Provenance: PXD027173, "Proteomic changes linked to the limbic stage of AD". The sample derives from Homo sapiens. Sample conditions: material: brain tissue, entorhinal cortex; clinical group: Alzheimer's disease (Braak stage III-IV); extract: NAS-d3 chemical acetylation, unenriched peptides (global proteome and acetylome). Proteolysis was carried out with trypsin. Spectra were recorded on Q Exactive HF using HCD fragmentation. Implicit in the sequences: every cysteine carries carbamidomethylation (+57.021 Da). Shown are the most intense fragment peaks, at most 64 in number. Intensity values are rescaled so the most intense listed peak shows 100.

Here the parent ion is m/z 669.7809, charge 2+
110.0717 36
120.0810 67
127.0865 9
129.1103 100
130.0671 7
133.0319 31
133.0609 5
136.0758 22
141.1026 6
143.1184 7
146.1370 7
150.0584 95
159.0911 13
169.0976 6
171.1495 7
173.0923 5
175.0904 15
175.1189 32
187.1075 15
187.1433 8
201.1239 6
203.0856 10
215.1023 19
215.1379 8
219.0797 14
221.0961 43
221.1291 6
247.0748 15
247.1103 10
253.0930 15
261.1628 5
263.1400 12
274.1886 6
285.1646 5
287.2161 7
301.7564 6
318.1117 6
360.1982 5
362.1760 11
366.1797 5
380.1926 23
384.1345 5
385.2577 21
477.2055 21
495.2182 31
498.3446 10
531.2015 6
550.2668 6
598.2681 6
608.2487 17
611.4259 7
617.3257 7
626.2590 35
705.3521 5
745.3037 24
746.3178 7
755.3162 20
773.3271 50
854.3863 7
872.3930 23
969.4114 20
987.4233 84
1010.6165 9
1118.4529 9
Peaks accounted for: y1 (150.06), y2 (221.10), b3 (380.19), b4 (495.22), b5 (626.26), b6 (773.33), b7 (872.39), b8 (987.42), b9 (1118.45), y2-18 (203.09), b4-18 (477.21), b5-18 (608.25), b6-18 (755.32), b7-18 (854.39), b8-18 (969.41), a2 (215.14), a5 (598.27), int(VD-28) (187.11), int(VD) (215.10), int(DM-28) (219.08), int(DM) (247.07), int(HD) (253.09), int(DMA) (318.11), int(LHD) (366.18), int(HDM) (384.13), int(HDMF) (531.20), immonium H (110.07), immonium F (120.08)
Peptide: ELHDMFVDMAM
Assignment confidence: near certain, 99%
Competing matches: none found
Mods: none
Calculated mass: 1337.5454 Da
Precursor mass error: +1.4 ppm
Share of listed intensity explained: 61%
Cleavages seen: 8 of 10
Protein: Syntaxin-1B (STX1B, P61266)
Position in protein: 210-220
Species: Homo sapiens
Measured neutral mass: 1337.547 Da
Termini: one end was not made by the enzyme
Order not shown by the fragments: E1-H3